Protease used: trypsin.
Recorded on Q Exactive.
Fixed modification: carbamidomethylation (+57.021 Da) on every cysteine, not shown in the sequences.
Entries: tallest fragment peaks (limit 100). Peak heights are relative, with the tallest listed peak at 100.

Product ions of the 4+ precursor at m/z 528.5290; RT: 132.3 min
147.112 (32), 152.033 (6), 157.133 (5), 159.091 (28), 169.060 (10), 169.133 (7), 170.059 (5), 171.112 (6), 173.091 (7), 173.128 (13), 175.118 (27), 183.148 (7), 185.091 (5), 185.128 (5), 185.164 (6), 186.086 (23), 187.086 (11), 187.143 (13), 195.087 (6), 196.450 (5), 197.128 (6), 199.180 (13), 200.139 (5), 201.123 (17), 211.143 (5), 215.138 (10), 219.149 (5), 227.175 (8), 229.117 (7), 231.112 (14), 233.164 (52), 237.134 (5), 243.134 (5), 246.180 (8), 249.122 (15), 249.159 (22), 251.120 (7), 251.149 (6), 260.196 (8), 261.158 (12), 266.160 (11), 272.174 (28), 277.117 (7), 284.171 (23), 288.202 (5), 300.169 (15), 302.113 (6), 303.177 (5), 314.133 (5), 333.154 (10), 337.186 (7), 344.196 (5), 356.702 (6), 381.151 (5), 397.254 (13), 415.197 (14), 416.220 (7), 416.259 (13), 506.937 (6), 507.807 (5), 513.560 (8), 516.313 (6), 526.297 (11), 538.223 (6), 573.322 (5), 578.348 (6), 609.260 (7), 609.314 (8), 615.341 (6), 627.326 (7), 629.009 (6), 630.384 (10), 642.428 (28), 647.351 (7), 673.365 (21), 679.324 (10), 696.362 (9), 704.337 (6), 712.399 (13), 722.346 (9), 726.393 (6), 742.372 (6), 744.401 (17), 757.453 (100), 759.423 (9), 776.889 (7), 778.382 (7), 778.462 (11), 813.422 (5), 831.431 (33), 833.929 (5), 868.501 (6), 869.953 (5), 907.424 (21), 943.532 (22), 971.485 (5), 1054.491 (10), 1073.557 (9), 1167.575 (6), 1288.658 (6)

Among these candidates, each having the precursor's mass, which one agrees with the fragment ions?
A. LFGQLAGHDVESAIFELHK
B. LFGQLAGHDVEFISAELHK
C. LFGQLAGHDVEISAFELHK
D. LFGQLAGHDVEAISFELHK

Option C.

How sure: 99%
Interpreted peaks:
ion	m/z
y1 +K	147.112
y2 +H	284.171
y3 +L	397.254
y4 +E	526.297
y5 +F	673.365
y5²⁺	337.186
y6 +A	744.401
y7 +S	831.431
y7²⁺	416.220
y9 +EI	1073.557
y14²⁺	776.889
b2 +LF	261.158
b11	1167.575
y2-H2O	266.160
y6-H2O	726.393
y7-H2O	813.422
b3-H2O	300.169
a2	233.164
internal-FGQ	333.154
internal-AGHD	381.151